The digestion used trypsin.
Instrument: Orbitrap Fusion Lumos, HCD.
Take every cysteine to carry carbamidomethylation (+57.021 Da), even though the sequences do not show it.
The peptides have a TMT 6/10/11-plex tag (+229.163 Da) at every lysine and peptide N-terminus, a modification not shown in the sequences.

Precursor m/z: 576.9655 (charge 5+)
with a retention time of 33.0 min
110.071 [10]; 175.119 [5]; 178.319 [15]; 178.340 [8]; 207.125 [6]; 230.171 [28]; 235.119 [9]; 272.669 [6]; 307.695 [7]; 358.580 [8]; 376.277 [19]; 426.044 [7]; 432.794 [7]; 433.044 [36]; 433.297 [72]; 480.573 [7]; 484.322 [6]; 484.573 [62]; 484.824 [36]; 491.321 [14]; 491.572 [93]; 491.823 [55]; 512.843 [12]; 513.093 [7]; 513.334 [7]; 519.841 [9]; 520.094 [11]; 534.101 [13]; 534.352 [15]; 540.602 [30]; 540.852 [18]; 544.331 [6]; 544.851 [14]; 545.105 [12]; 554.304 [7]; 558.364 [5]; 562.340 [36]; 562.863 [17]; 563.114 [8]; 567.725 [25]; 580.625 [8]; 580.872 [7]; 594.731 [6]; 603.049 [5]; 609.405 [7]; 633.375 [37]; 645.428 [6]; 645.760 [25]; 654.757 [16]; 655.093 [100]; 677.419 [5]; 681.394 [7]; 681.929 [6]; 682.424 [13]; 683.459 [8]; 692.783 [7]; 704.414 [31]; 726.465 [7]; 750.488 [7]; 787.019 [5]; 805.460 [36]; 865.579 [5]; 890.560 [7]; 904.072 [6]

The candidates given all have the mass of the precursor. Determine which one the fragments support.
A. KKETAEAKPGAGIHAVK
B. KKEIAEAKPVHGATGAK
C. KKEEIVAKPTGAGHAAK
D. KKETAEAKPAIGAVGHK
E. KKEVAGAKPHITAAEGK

E, KKEVAGAKPHITAAEGK.

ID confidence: 99%
Peak labels: {"110.071": "imm H", "230.171": "intact tag", "272.669": "y(3)-H2O^2", "358.580": "b(3)^3", "376.277": "y(1)", "433.297": "y(2)", "544.331": "y(3)-H2O", "562.340": "y(3)", "609.405": "b(9)^3", "633.375": "y(4)", "655.093": "b(10)^3", "692.783": "b(11)^3", "704.414": "y(5)", "726.465": "b(12)^3", "805.460": "y(6)"}